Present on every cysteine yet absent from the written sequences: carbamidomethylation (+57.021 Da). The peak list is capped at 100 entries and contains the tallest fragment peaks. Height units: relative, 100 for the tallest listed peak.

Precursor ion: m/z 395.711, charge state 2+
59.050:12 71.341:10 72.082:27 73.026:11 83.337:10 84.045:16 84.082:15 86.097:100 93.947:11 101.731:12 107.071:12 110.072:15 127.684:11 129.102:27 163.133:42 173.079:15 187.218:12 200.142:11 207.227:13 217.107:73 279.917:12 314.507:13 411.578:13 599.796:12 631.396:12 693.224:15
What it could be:
1. KACELGL 0.60
2. other 0.40
Precursor neutral mass: 789.407 Da
Peak assignments: {"Imm-E-H2O": 84.05, "Imm-K-NH3": 84.08, "Imm-L/I": 86.10, "b2": 200.14}

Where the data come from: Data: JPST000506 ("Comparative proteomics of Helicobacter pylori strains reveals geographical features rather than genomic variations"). Proteins were cut into peptides with trypsin.